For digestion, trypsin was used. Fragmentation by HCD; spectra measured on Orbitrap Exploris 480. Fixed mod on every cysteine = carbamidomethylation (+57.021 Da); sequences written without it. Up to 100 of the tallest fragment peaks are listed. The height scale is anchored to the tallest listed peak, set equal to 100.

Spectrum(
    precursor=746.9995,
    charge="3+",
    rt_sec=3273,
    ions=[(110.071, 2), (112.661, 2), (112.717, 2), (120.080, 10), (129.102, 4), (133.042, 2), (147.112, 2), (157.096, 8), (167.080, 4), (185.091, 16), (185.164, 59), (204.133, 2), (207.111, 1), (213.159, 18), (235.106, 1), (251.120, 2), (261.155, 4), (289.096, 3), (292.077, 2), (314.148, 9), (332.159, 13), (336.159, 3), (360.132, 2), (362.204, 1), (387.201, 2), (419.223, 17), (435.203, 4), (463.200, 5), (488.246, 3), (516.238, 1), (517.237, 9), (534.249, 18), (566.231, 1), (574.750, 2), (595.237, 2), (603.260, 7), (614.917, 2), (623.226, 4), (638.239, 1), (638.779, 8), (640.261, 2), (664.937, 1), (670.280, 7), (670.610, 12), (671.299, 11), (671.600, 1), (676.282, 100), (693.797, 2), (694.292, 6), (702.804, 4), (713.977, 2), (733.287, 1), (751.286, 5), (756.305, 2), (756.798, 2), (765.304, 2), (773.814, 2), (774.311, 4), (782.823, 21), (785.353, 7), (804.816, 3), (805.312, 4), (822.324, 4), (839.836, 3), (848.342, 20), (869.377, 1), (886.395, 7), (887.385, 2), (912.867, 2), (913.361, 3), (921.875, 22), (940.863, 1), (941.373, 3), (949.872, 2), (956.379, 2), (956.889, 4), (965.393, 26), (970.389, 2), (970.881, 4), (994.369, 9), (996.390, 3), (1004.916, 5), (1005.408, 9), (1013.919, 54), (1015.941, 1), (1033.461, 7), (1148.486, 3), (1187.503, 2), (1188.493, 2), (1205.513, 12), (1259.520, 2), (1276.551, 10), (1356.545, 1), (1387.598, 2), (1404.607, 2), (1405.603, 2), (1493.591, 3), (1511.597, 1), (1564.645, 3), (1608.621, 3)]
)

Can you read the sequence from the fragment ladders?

Taking the precursor at m/z 746.9995 with its charge of 3+, we get a neutral mass of 2237.977 Da.

The y ladder begins at 19.018 (water plus a proton) and is read from the C-terminus:
y1 147.112: +128.094 = K
y2 204.133: +57.021 = G
y3 261.155: +57.022 = G
y4 362.204: +101.049 = T
y5 419.223: +57.019 = G
y6 534.249: +115.026 = a mass that would fit D
y8 785.353: +251.104 = a mass that would fit H + N
y9 886.395: +101.042 = T
y10 1033.461: +147.066 = F
y11 1148.486: +115.025 = D
y12 1205.513: +57.027 = G
y13 1276.551: +71.038 = A
y14 1404.607: +128.056 = Q
y15 1564.645: +160.038 = C(+57.02)
From the last y ion up to MH+: 674.34 = residues left unassigned

Putting the steps together: [gap 674.34]CQAGDFT[gap 251.104][gap 115.026]GTGGK. This is not a full sequence.

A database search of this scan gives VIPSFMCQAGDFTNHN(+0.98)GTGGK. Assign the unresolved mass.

The gap of 674.34 is VIPSFM, calculated 674.346.
The gap of 251.104 is NH, calculated 251.102.
The gap of 115.026 is N(+0.98), calculated 115.027.
Calculated mass 2237.983 Da; observed 2237.977 Da.

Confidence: near certain, 99%
Peaks accounted for: 110.07: H immonium, 120.08: F immonium, 129.10: y1-H2O, 133.04: C(cam) immonium, 147.11: y1, 157.10: int(PS-CO), 167.08: int(PS-H2O), 185.09: int(PS), 185.16: a2, 204.13: y2, 207.11: int(SF-CO), 213.16: b2, 235.11: int(SF), 261.16: y3, 289.10: int(CQ), 292.08: int(MC), 314.15: int(PSF-H2O), 332.16: int(PSF), 336.16: y7^2, 360.13: int(CQA), 362.20: y4, 419.22: y5, 463.20: int(PSFM), 516.24: y6-H2O, 517.24: y10^2, 534.25: y6, 566.23: y11-NH3^2, 574.75: y11^2, 603.26: y12^2, 623.23: int(PSFMC), 638.78: y13^2, 676.28: y19^3, 693.80: y14-H2O^2, 694.29: y14-NH3^2, 702.80: y14^2, 713.98: y20^3, 751.29: int(PSFMCQ), 773.81: y15-H2O^2, 774.31: y15-NH3^2, 782.82: y15^2, 785.35: y8, 839.84: y16-NH3^2, 848.34: y16^2, 869.38: y9-NH3, 886.40: y9, 912.87: y17-H2O^2, 913.36: y17-NH3^2, 921.88: y17^2, 956.38: y18-H2O^2, 965.39: y18^2, 1004.92: y19-H2O^2, 1005.41: y19-NH3^2, 1013.92: y19^2, 1033.46: y10, 1148.49: y11, 1187.50: y12-H2O, 1188.49: y12-NH3, 1205.51: y12, 1259.52: y13-NH3, 1276.55: y13, 1404.61: y14, 1405.60: y14 iso1, 1564.65: y15